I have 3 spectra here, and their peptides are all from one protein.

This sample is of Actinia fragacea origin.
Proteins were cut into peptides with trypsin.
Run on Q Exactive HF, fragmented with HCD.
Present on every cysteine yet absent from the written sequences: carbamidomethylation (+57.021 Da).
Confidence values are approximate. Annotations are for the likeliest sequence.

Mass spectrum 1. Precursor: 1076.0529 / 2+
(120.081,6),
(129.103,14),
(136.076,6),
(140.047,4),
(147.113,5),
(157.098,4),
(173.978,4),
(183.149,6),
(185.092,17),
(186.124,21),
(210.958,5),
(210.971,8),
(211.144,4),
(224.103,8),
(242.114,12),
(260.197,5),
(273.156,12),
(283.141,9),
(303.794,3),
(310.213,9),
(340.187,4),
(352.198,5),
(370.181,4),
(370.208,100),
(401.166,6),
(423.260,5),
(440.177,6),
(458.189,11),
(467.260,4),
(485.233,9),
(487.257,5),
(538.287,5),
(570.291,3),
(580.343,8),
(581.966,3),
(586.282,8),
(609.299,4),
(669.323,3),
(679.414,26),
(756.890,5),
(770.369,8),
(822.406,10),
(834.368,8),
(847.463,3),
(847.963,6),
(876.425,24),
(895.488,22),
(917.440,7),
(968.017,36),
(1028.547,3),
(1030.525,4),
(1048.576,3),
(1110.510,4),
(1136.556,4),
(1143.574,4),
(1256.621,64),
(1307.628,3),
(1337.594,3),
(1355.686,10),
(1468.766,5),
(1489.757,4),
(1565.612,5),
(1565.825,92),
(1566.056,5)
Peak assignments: y1 (147.113), y2 (260.197), y3 (423.260), y4 (538.287), y5 (669.323), y6 (770.369), y7 (917.440), y8 (1030.525), y10 (1256.621), y11 (1355.686), y12 (1468.766), y13 (1565.825), y14^2+ (847.463), y17^2+ (968.017), b4 (401.166), b5 (458.189), b6 (586.282), b9 (895.488), y1-H2O (129.103), b5-H2O (440.177), internal PS-CO (157.098), internal PI-CO (183.149), internal PS (185.092), internal GK (186.124), internal PI (211.144), internal PSG-H2O (224.103), internal PSG (242.114), internal SGK (273.156), internal PIV (310.213), internal PEL (340.187), internal PSGK (370.208), internal PSGKP (467.260), internal PELF (487.257), internal PSGKPI (580.343), imm F (120.081), imm Y (136.076), y14^2+ M+1 (847.963)
Call: TDPSGKPIVPELFTMDYIK [fairly confident]

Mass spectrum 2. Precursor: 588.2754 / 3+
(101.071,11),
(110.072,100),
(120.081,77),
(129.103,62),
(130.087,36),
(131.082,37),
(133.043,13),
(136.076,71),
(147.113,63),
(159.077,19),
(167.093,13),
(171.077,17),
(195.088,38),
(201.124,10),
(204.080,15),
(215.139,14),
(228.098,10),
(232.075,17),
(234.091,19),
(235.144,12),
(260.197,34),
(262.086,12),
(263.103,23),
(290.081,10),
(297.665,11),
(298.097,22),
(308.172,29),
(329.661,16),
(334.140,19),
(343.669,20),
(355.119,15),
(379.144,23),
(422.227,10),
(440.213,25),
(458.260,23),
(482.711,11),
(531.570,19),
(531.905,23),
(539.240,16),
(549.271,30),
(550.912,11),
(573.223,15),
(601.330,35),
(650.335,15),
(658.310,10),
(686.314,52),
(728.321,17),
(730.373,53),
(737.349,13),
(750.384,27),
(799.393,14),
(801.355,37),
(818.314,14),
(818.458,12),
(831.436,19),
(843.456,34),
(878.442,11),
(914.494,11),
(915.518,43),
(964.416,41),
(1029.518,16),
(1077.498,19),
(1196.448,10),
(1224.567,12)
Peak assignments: y1 (147.113), y2 (260.197), y4 (549.271), y5^2+ (343.669), y6 (801.355), y7 (964.416), y7^2+ (482.711), y9 (1224.567), y11^2+ (728.321), y12^3+ (531.570), b3 (308.172), b5 (539.240), b6 (686.314), b7 (799.393), y1-H2O (129.103), y1-NH3 (130.087), a6 (658.310), internal GH-CO (167.093), internal GH (195.088), internal CA-CO (204.080), internal CA (232.075), internal CE-CO (262.086), internal CE (290.081), internal HC (298.097), internal GHC (355.119), internal CAF (379.144), imm H (110.072), imm F (120.081), imm C(cam) (133.043), imm Y (136.076), y12^3+ M+1 (531.905)
Call: IGHCAFLYDHCELK [confident]

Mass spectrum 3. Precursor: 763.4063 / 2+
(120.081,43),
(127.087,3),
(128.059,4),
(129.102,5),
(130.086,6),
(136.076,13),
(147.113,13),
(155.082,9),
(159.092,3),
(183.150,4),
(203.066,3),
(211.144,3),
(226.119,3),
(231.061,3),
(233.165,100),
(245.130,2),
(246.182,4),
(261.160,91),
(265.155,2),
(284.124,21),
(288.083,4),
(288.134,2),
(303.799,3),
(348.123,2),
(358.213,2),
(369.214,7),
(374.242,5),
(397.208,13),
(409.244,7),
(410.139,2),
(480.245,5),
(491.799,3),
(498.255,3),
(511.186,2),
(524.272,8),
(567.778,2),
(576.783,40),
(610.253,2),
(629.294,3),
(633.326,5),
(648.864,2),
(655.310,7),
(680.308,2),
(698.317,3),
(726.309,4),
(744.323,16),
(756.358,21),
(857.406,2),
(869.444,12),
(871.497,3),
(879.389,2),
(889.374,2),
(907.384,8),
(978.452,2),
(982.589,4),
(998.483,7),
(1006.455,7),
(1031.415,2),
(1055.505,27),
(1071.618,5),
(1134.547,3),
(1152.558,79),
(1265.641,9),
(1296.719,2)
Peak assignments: y1 (147.113), y2 (246.182), y3 (409.244), y4 (524.272), y5 (655.310), y6 (756.358), y7 (869.444), y8 (998.483), y9 (1055.505), y10 (1152.558), y10^2+ (576.783), y11 (1265.641), y11^2+ (633.326), b2 (261.160), b3 (374.242), b8 (871.497), y1-H2O (129.102), y1-NH3 (130.086), y10-H2O (1134.547), y10-H2O^2+ (567.778), a2 (233.165), internal PG-CO (127.087), internal PG (155.082), internal IP-CO (183.150), internal IP (211.144), internal PGE (284.124), internal TMD (348.123), internal IPGE (397.208), internal MDY (410.139), internal PGEIT (498.255), internal TMDY (511.186), internal PGEITM (629.294), imm F (120.081), imm Y (136.076)
Call: FIIPGEITMDYVK [confident]

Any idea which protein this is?
Uncharacterized protein LOC116298229 (LOC116298229, A0A6P8I3P0, Actinia tenebrosa).

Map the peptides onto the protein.
TDPSGKPIVPELFTMDYIK (64-82), FIIPGEITMDYVK (292-304), IGHCAFLYDHCELK (383-396).

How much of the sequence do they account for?
46 of its 405 residues (11%).